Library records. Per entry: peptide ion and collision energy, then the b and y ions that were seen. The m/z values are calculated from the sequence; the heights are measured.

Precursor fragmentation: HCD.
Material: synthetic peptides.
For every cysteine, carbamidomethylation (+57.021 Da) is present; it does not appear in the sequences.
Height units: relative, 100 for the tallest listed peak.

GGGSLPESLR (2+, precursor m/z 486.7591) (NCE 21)
115.050 1 b2
172.072 1 b3
175.119 1 y1
259.104 7 b4
288.203 1 y2
301.169 8 y5(2+)
357.711 3 y6(2+)
372.188 23 b5
375.235 2 y3
401.227 1 y7(2+)
429.738 2 y8(2+)
458.248 1 y9(2+)
469.241 1 b6
504.278 2 y4
598.283 1 b7
601.330 100 y5
685.315 1 b8
714.414 8 y6
798.399 1 b9
801.446 2 y7
858.468 1 y8

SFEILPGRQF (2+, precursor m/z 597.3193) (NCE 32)
166.086 2 y1
235.108 28 b2
302.664 6 y5(2+)
359.206 1 y6(2+)
364.150 43 b3
450.246 1 y3
477.234 12 b4
507.267 3 y4
590.318 1 b5
604.320 100 y5
717.404 38 y6
830.488 20 y7
959.531 20 y8
1028.552 1 b9

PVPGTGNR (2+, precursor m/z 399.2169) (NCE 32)
175.119 16 y1
197.128 13 b2
301.156 34 y6(2+)
346.183 3 y3
350.690 1 y7(2+)
447.231 8 y4
504.252 28 y5
601.305 100 y6
700.374 3 y7

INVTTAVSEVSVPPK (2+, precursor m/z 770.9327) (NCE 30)
147.113 10 y1
228.134 55 b2
244.166 12 y2
327.203 12 b3
341.218 100 y3
428.250 6 b4
440.287 2 y4
527.319 2 y5
600.335 5 b6
626.387 3 y6
699.404 5 b7
755.430 7 y7
842.462 22 y8
915.478 2 b9
941.530 20 y9
1012.567 18 y10
1014.547 2 b10
1113.615 19 y11
1214.663 24 y12
1313.731 7 y13

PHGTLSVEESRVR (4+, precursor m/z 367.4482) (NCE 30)
175.119 18 y1
235.119 27 b2
259.164 27 y4(2+)
274.187 4 y2
292.140 6 b3
297.156 4 b6(2+)
323.685 21 y5(2+)
388.206 96 y6(2+)
393.188 31 b4
437.741 70 y7(2+)
481.257 100 y8(2+)
506.272 12 b5
517.320 2 y4
537.799 3 y9(2+)
593.304 6 b6
646.363 2 y5
775.406 4 y6